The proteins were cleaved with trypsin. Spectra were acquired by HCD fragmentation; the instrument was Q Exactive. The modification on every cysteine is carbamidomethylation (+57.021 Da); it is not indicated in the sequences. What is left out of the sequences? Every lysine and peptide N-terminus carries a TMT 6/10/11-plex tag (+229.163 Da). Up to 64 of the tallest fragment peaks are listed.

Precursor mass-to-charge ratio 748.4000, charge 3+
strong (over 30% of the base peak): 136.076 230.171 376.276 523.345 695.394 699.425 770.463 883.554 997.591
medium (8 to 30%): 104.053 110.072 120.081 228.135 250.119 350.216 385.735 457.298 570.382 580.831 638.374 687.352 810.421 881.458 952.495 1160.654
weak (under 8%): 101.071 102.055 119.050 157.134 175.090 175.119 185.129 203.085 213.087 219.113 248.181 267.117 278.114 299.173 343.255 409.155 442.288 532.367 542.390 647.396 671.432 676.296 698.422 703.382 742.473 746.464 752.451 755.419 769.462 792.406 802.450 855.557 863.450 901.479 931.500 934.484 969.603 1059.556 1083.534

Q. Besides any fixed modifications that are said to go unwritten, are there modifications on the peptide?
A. No modification to report.

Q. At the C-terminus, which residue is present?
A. K (lysine).

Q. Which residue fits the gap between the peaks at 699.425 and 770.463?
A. Here the gap is 71.038, a match for alanine (A) with its residue mass of 71.037.

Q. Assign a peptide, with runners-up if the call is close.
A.
1. LNLEAINYMAADGDFK	confident, 99%

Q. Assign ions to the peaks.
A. imm. E = 102.055, imm. M = 104.053, imm. F = 120.081, imm. Y = 136.076, internal-AI-CO = 157.134, internal-MA-CO = 175.090, internal-AI = 185.129, internal-MA = 203.085, internal-NL = 228.135, intact tag = 230.171, internal-NY-CO = 250.119, internal-NY = 278.114, internal-AIN = 299.173, b1 = 343.255, y1 = 376.276, internal-NYM = 409.155, b2 = 457.298, y2 = 523.345, a3 = 542.390, b3 = 570.382, y3 = 638.374, a4 = 671.432, y4 = 695.394, b4 = 699.425, b5-H2O = 752.451, b5 = 770.463, y5-H2O = 792.406, y5 = 810.421, a6 = 855.557, y6-H2O = 863.450, y6 = 881.458, b6 = 883.554, y7-H2O = 934.484, y7 = 952.495, b7 = 997.591, y8 = 1083.534, b8 = 1160.654

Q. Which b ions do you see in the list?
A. b1, b2, b3, b4, b5, b6, b7 and b8.

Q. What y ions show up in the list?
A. y1, y2, y3, y4, y5, y6, y7 and y8.

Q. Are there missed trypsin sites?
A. Count: 0.

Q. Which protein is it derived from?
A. Galectin-1 (LGALS1, P09382), residues 113 to 128.